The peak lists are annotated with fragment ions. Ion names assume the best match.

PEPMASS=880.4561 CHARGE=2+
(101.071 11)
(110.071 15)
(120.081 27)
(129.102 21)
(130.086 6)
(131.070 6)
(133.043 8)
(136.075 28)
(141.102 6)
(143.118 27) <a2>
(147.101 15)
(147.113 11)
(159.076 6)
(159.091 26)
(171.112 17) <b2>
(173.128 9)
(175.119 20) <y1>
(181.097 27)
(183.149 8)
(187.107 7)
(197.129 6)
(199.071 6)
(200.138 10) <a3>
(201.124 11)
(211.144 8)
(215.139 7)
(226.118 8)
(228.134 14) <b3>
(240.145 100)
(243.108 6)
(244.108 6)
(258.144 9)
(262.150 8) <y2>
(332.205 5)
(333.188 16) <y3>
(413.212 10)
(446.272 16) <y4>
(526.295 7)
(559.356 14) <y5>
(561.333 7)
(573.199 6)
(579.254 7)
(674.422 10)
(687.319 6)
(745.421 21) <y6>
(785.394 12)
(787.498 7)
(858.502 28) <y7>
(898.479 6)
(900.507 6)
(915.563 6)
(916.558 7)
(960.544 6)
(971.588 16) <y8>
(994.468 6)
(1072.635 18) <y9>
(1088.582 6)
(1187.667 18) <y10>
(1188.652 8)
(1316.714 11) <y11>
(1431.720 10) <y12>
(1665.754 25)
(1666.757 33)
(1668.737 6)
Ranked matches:
1. GLGTDEDTLIE(cam)ILASR, strong
Theoretical neutral mass: 1758.9000 Da
Error: -1.3 ppm
Bond coverage: 14 of 15
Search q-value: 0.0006
Protein: Annexin A1 (ANXA1, P04083)
Protein positions: 129-144
Organism: Homo sapiens

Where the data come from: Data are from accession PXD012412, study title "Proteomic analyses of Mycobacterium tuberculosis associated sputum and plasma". The study covers Mycobacterium tuberculosis and Homo sapiens. Sample conditions: extract: FASP tryptic digest. enzyme=trypsin. Which instrument and fragmentation? Q Exactive and HCD.